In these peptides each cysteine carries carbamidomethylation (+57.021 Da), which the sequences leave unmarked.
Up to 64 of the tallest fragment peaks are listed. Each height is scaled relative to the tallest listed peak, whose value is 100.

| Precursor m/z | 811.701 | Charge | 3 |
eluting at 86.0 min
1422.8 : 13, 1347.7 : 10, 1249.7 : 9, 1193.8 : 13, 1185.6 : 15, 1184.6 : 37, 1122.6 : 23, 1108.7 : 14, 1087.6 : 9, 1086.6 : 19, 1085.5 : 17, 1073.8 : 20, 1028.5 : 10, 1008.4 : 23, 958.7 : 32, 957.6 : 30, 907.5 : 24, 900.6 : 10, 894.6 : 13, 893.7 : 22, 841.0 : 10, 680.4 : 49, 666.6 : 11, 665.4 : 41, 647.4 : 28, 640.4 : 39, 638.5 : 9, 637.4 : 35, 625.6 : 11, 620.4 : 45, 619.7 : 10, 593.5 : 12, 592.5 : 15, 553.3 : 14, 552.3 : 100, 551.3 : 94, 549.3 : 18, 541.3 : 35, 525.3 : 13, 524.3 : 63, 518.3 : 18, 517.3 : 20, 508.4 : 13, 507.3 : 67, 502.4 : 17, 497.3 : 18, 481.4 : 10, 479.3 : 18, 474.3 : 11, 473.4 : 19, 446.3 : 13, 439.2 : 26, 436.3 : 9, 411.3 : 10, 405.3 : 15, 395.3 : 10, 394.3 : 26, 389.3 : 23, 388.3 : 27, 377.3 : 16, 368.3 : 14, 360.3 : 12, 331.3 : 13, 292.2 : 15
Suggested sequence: GVMMVEHGDEVYEGM[+15.9949]IVGEHAK
Confidence: confident
Modified residues: oxidation on M15
Elemental formula: C103H161N27O35S3
Calculated mass: 2432.0811 Da
Intensity explained: 28%
Backbone bonds with an ion: 12 of 21
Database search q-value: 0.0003
Protein's organism: Bdellovibrio bacteriovorus
Measured neutral mass: 2432.081 Da
Ion assignments:
ion	m/z
b12-H2O++	665.4
y6	640.4
b11	1184.6
y5	541.3
y17++	958.7
y9	957.6
b6	647.4
y19++	1073.8
y10	1086.6
b10	1085.5
y7++	377.3
b11 iso1	1185.6
b20++	1108.7
y11++	625.6
b12	1347.7
b15++	841.0
y8	900.6
y11	1249.7
y10 iso1	1087.6

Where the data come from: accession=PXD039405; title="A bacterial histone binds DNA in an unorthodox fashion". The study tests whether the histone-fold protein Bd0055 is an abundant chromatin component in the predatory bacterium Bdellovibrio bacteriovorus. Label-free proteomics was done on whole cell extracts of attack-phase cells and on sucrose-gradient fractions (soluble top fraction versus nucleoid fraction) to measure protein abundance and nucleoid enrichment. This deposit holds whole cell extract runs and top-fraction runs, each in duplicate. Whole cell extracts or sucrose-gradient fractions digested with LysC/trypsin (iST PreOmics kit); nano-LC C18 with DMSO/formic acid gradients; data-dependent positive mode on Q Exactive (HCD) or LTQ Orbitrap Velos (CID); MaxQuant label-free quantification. Recorded for this sample: organism: Bdellovibrio bacteriovorus; material: cells; extract: sucrose gradient top fraction (soluble cytosolic proteins); method: LTQ Orbitrap Velos, CID, 120 min stepped gradient. Cleavage enzyme: trypsin. Peptide fragmentation: CID. MS2 resolution: low (0.5 m/z tolerance).